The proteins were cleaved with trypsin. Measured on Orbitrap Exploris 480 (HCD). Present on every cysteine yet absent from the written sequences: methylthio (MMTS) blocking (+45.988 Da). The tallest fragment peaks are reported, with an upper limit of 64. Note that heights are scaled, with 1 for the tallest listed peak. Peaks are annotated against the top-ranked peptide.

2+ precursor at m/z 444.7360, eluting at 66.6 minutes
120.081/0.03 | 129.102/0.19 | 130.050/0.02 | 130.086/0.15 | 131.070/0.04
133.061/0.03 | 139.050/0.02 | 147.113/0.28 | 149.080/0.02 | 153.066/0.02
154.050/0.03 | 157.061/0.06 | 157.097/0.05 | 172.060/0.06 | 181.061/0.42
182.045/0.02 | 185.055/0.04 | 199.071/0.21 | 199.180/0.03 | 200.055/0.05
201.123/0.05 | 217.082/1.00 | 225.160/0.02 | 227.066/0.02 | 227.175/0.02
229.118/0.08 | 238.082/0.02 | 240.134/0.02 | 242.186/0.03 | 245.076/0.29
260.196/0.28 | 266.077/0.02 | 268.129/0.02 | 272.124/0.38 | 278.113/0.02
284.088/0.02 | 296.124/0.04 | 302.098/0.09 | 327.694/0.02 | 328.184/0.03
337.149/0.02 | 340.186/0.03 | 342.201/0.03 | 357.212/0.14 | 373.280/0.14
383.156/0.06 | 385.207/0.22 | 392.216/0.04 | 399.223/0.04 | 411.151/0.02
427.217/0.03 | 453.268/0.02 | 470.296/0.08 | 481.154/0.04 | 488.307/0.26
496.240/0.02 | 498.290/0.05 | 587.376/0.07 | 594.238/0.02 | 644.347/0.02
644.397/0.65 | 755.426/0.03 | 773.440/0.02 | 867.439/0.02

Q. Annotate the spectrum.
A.
147.113	y(1) +K
260.196	y(2) +L
373.280	y(3) +L
488.307	y(4) +D
587.376	y(5) +V
644.397	y(6) +G
773.440	y(7) +E
245.076	b(2) +DE
302.098	b(3) +G
129.102	y(1)-H2O
130.086	y(1)-NH3
242.186	y(2)-H2O
470.296	y(4)-H2O
755.426	y(7)-H2O
227.066	b(2)-H2O
284.088	b(3)-H2O
383.156	b(4)-H2O
217.082	a(2)
157.097	GV internal
199.180	LL-CO internal
201.123	DL-CO internal
227.175	LL internal
229.118	DL internal
272.124	GVD internal
328.184	VDL internal
342.201	DLL internal
385.207	GVDL internal

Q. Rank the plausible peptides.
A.
1. DEGVDLLK: 99%